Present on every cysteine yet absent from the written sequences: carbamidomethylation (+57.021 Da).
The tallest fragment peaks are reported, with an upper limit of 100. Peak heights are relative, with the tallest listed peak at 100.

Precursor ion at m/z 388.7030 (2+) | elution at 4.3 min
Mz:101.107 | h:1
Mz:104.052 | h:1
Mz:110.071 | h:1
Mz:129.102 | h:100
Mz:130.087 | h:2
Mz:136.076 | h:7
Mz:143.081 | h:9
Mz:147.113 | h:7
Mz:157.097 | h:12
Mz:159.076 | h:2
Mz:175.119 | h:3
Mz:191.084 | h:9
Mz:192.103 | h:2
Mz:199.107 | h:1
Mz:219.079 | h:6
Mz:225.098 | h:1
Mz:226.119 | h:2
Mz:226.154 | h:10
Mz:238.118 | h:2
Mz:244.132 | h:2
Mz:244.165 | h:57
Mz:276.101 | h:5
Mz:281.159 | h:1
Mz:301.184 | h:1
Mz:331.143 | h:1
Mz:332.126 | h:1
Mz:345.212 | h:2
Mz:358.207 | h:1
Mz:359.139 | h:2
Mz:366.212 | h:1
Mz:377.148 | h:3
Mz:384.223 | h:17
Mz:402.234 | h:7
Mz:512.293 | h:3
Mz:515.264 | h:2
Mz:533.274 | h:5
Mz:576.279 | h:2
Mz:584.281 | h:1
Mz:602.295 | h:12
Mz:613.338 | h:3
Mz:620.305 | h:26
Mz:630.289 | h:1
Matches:
1. GVSMGTPK | 0.99
Molecular formula: C32H57N9O11S; Share of listed intensity explained: 87%; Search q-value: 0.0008; Order not fixed by the main ion series: G1-V2
Annotated peaks: 101.11 -> imm(K), 104.05 -> imm(M), 129.10 -> a2, 130.09 -> y1-NH3, 147.11 -> y1, 157.10 -> b2, 159.08 -> GT internal, 191.08 -> SM-CO internal, 199.11 -> TP internal, 219.08 -> SM internal, 226.12 -> b3-H2O, 226.15 -> y2-H2O, 244.13 -> b3, 244.17 -> y2, 276.10 -> SMG internal, 345.21 -> y3, 377.15 -> SMGT internal, 384.22 -> y4-H2O, 402.23 -> y4, 515.26 -> y5-H2O, 533.27 -> y5, 602.30 -> y6-H2O, 620.31 -> y6, 630.29 -> b7

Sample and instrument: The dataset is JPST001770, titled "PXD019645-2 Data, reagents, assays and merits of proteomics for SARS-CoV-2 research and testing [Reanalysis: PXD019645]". Digest: trypsin. The experiment used Orbitrap Fusion Lumos as its mass spectrometer.